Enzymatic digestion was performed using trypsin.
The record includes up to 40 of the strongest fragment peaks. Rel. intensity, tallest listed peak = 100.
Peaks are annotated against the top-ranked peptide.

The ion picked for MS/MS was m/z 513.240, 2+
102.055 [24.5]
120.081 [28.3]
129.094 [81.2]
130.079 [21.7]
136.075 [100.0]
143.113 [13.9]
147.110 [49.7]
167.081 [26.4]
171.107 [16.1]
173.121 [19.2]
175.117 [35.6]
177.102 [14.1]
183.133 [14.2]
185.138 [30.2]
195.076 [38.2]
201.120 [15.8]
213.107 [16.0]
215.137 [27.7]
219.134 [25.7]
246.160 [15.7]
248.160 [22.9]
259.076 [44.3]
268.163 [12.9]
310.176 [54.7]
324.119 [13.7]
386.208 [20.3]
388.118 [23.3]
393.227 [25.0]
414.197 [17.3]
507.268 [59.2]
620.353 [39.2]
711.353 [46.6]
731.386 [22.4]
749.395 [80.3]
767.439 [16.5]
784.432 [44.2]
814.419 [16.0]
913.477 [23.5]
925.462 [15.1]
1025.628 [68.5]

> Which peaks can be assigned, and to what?
749.40: y6 | 507.27: y4 | 259.08: b2-H2O | 620.35: y5 | 175.12: y1 | 120.08: immonium F | 393.23: y3 | 102.06: a1 | 388.12: b3-H2O | 731.39: y6-H2O | 246.16: y2

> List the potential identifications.
EM(ox)ELNFAR
Confidence in the match: confident
Alternatives: none in contention

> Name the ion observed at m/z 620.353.
The signal at m/z 620.353 is annotated y5: the last 5 residues (LNFAR), charge 1+.

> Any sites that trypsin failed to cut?
Zero.

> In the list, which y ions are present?
y1, y2, y3, y4, y5 and y6.